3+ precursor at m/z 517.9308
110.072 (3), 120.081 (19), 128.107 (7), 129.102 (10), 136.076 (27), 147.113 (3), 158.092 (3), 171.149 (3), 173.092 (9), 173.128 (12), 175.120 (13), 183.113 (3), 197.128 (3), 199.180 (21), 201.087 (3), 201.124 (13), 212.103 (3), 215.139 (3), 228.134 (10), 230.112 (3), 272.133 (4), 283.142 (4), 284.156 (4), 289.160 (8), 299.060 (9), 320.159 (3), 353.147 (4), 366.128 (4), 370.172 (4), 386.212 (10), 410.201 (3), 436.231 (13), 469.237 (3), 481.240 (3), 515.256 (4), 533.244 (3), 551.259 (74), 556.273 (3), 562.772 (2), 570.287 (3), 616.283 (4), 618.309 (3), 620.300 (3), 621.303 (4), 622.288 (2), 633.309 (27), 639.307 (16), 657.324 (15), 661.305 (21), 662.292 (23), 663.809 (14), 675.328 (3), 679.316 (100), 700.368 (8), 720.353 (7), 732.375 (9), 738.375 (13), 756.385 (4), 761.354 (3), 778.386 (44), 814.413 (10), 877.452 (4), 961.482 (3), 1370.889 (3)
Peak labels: 175.120 = y(1) | 289.160 = y(2) | 436.231 = y(3) | 551.259 = y(4) | 679.316 = y(5) | 778.386 = y(6) | 877.452 = y(7) | 201.124 = b(2) | 675.328 = b(7) | 158.092 = y(1)-NH3 | 272.133 = y(2)-NH3 | 533.244 = y(4)-H2O | 661.305 = y(5)-H2O | 662.292 = y(5)-NH3 | 761.354 = y(6)-NH3 | 183.113 = b(2)-H2O | 469.237 = b(5)-H2O | 570.287 = b(6)-H2O | 657.324 = b(7)-H2O | 756.385 = b(8)-H2O | 173.128 = a(2) | 212.103 = int TQ-H2O | 228.134 = int VQ | 230.112 = int TQ | 120.081 = immonium F
Possible peptides:
* VTQGTTSVVQS[Formyl]FNR - high, 90%
Molecular formula: C65H106N20O24; Monoisotopic mass: 1550.7689 Da; Error: +1.1 ppm; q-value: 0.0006; Precursor neutral mass: 1550.771 Da

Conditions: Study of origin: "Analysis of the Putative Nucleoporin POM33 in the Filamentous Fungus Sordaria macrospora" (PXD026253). Sample: Sordaria macrospora. Sample conditions: material: mycelium; medium: biomalt maize medium (BMM), liquid; time: 3 days growth; extract: anti-TagRFP-T pulldown, in-gel tryptic digest. Enzyme: trypsin. Instrument: Q Exactive HF. Note that fragments of known charge are reported as if singly charged.